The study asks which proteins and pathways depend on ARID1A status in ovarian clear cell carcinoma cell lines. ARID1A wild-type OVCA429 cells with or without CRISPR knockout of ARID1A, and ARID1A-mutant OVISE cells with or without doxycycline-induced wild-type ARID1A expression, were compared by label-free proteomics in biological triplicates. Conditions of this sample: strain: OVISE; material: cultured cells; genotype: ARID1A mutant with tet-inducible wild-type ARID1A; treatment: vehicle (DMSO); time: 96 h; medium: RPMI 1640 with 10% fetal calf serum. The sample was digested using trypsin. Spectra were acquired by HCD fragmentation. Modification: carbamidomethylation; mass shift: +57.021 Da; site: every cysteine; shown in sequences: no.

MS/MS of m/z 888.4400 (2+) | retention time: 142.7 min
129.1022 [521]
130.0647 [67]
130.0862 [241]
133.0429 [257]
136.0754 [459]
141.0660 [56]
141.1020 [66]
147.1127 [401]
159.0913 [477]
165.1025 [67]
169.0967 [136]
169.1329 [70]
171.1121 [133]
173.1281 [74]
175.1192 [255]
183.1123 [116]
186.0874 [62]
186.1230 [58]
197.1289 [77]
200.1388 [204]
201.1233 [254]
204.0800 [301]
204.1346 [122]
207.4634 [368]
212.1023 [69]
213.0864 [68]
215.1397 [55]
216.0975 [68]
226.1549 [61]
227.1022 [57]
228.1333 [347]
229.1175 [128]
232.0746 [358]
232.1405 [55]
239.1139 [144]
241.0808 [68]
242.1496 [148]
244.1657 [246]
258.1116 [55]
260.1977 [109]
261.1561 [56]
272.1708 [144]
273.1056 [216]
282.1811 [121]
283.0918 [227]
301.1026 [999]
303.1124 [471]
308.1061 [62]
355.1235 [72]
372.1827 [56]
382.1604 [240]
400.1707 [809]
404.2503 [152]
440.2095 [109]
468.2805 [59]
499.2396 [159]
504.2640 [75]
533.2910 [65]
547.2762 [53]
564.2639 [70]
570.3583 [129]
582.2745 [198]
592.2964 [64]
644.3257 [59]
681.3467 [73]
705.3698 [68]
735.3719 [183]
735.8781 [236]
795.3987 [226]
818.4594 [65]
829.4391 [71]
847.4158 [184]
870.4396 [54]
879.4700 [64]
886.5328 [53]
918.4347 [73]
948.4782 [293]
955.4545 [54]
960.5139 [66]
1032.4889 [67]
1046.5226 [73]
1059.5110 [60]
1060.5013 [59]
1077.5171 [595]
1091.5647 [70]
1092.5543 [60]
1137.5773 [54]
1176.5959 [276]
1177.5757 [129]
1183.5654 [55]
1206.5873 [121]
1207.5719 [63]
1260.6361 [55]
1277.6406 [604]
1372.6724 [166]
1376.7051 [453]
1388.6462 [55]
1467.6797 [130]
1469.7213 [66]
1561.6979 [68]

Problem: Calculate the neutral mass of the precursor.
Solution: Taking the proton mass 1.00728 off the m/z and then multiplying by 2 gives 1774.865 Da.

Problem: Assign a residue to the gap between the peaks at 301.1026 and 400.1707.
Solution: The gap equals 99.0681 and corresponds to valine (V), which has a residue mass of 99.0684.

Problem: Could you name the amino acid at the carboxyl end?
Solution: K, that is, lysine.

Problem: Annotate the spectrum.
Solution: 147.11 is y1 +K; 260.20 is y2 +L; 404.25 is y4 +GS; 533.29 is y5 +E; 948.48 is y8 +TWQ; 1077.52 is y9 +E; 1176.60 is y10 +V; 1277.64 is y11 +T; 1376.71 is y12 +V; 301.10 is b2 +(+42.01)-EE; 400.17 is b3 +V; 499.24 is b4 +V; 129.10 is y1-H2O; 130.09 is y1-NH3; 644.33 is y6-NH3; 1059.51 is y9-H2O; 1060.50 is y9-NH3; 283.09 is b2-H2O; 382.16 is b3-H2O; 582.27 is b5-H2O; 681.35 is b6-H2O; 273.11 is a2; 173.13 is int(VT-CO); 183.11 is int(VT-H2O); 201.12 is int(VT); 229.12 is int(EV); 159.09 is Imm-W

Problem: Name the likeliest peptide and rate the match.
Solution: (+42.01)-EEVVTVETWQEGSLK
Certainty: near certain

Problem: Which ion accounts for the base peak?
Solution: The m/z 301.1026 peak is b2, meaning the first 2 residues (EE), charge 1+.

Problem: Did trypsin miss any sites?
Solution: It has none.

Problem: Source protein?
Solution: Glutathione S-transferase P (GSTP1, P09211), residues 31 to 45.

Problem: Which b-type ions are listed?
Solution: b2, b3 and b4.